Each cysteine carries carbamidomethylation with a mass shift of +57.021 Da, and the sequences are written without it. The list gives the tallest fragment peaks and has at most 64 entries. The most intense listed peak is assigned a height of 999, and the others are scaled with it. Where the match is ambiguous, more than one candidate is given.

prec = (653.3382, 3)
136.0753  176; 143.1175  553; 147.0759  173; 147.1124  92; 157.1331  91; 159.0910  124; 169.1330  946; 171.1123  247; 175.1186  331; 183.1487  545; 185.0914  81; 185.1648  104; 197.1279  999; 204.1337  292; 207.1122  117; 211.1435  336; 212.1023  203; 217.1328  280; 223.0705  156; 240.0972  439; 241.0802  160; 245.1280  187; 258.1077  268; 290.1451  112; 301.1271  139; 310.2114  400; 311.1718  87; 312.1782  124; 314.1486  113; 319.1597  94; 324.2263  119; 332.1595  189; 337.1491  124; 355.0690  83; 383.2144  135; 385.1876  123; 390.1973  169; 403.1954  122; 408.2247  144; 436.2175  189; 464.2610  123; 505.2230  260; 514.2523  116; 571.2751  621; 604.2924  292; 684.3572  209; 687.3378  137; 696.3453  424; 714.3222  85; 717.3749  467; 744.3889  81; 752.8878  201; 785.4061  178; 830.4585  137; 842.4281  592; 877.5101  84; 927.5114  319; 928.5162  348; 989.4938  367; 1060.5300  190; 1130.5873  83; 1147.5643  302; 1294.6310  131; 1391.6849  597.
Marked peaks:
175.1186	y1 +R
312.1782	y2 +H
383.2144	y3 +A
514.2523	y4 +M
571.2751	y5 +G
684.3572	y6 +L
785.4061	y7 +T
842.4281	y8 +G
989.4938	y9 +F
1060.5300	y10 +A
1147.5643	y11 +S
1294.6310	y12 +F
1391.6849	y13 +P
696.3453	y13++
752.8878	y14++ +L
258.1077	b2 +EQ
687.3378	y13-H2O++
240.0972	b2-H2O
241.0802	b2-NH3
337.1491	b3-H2O
436.2175	b4-H2O
310.2114	int. PVL
314.1486	int. PFS-H2O
332.1595	int. PFS
403.1954	int. PFSA
Ranked matches:
1. EQPVLPFSAFGTLGMAHR (confidence 99%)
Modified residues: none | Chemical formula: C89H136N24O24S | Calculated mass: 1956.9880 Da | Precursor mass error: +2.4 ppm | Observed mass: 1956.993 Da

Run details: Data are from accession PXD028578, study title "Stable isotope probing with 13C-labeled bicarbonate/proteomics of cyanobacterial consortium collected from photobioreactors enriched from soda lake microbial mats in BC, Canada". Sample conditions: organism: cyanobacterial consortium (Candidatus Phormidium alkaliphilum with heterotrophic bacteria); material: cell pellet; treatment: 13C-bicarbonate (2% 13C); setting: stirred photobioreactor, 16:8 h light:dark. Enzymatic digestion was performed using trypsin. Acquisition: HCD on Q Exactive.